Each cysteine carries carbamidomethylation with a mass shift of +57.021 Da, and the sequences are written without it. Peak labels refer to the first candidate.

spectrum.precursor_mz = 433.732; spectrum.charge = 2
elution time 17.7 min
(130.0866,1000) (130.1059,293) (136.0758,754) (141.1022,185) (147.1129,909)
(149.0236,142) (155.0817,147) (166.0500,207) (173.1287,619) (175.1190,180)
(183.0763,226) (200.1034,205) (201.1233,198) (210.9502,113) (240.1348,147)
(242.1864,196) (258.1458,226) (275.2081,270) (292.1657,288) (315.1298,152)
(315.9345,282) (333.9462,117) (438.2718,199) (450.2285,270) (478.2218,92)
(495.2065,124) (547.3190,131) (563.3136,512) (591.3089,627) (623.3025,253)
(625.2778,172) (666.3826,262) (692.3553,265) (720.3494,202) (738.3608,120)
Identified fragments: 147.1129 (y1) | 625.2778 (y5) | 242.1864 (b2) | 478.2218 (b4) | 591.3089 (b5) | 720.3494 (b6) | 130.0866 (y1-NH3) | 258.1458 (y2-H2O) | 450.2285 (a4) | 563.3136 (a5) | 692.3553 (a6)
Peptide: LKPDLEK plus an aluminium ion in place of three protons (+23.958 Da), site not determined [90%]
Measured neutral mass: 865.449 Da

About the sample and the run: Origin (species): Equus caballus. The study profiles the equine synovial fluid proteome to find protein markers that separate septic from non-septic joint disease, and osteoarthritis from osteochondrosis. Synovial fluid from clinically diagnosed horses and from healthy abattoir joints was compared by label-free quantitative proteomics. The runs here cover the healthy, osteoarthritis and osteochondrosis groups. Experimental condition: material: synovial fluid; health: healthy; collection: post mortem, abattoir; extract: ProteoMiner low-abundance protein enrichment, on-bead tryptic digest. The digesting enzyme was trypsin. The measurements were made on Q Exactive.